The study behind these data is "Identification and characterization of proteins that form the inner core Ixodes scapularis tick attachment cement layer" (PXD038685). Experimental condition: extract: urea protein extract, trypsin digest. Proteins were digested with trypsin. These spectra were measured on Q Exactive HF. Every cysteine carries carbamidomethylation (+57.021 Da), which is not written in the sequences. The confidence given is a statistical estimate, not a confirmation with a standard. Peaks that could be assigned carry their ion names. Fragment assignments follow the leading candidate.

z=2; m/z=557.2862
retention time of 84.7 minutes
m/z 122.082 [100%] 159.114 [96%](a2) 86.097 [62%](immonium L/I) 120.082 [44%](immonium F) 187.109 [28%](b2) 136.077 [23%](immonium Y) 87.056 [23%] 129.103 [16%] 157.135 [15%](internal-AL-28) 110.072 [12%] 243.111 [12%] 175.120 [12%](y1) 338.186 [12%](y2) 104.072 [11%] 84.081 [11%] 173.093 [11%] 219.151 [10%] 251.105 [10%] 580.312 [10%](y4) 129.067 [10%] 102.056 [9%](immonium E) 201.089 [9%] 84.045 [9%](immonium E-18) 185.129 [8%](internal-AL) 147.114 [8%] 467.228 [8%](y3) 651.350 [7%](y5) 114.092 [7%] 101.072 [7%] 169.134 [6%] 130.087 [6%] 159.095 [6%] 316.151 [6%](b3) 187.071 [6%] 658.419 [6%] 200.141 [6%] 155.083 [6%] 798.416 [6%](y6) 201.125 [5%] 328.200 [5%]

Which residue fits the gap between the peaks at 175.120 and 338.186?
Here the gap is 163.066, a match for tyrosine (Y) with its residue mass of 163.063.

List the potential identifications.
SVEFALEYR
How sure: almost certain

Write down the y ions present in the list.
y1, y2, y3, y4, y5 and y6.

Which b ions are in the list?
b2 and b3.

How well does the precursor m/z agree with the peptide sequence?
The m/z should be 557.2824 in theory, so the error is +6.8 ppm.